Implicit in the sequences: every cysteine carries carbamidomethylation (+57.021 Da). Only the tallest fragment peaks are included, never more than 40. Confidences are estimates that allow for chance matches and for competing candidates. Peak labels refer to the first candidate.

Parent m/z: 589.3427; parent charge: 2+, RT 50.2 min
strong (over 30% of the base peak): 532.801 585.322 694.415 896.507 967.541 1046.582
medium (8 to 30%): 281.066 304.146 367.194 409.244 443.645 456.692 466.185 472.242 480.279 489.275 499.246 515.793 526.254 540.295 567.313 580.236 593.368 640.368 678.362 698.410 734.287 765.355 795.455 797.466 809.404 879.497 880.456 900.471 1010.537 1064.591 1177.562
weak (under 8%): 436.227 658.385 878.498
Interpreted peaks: 367.194: y3, 480.279: y4, 593.368: y5, 694.415: y6, 795.455: y7, 896.507: y8, 967.541: y9, 1064.591: y10, 532.801: y10^2, 585.322: b6, 698.410: b7, 878.498: y8-H2O, 1046.582: y10-H2O, 567.313: b6-H2O, 879.497: y8-H2O 13C
Matches:
- IPATTTLIGYK | very high
Modifications: none; Theoretical neutral mass: 1176.6754 Da; Precursor error: -3.9 ppm; Backbone bonds with an ion: 8 of 10; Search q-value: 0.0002; Residues whose order the peaks leave open: G9-K11

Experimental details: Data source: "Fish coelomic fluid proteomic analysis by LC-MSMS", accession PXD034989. Proteins were cut into peptides with trypsin. Run on timsTOF Pro.